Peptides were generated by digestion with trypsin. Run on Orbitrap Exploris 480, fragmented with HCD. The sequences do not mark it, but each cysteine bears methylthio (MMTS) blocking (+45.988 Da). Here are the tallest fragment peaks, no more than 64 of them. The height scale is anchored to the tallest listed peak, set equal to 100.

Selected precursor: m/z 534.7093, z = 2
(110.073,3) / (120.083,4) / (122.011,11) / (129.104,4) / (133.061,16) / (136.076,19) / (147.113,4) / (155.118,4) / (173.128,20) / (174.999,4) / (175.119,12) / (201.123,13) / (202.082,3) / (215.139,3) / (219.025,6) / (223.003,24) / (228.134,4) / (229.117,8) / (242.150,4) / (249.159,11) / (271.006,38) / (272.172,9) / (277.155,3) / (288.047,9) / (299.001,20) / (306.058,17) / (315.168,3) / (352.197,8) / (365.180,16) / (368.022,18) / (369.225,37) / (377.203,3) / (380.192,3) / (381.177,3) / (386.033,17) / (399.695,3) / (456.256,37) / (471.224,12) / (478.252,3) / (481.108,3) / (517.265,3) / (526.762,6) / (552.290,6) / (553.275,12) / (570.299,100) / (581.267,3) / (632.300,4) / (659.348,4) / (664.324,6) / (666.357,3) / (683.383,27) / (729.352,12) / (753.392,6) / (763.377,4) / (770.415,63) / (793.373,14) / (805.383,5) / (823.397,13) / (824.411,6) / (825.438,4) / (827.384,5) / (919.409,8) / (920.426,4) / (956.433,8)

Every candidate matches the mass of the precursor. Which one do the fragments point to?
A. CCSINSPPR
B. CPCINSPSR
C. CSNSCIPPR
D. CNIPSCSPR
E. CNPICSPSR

A, that is, CCSINSPPR. Match counts for b and y ions: 10 for A, 2 for B, 4 for C, 4 for D and 3 for E.

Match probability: 99%
Fragment assignments: 122.01 a1; 173.13 int. SI-CO; 175.12 y1; 201.12 int. SI; 202.08 int. NS; 228.13 int. IN; 271.01 a2; 272.17 y2; 299.00 b2; 315.17 int. SIN; 352.20 y3-NH3; 368.02 b3-H2O; 369.23 y3; 386.03 b3; 456.26 y4; 481.11 b4-H2O; 552.29 y5-H2O; 553.28 y5-NH3; 570.30 y5; 666.36 y6-NH3; 683.38 y6; 753.39 y7-NH3; 770.42 y7; 919.41 y8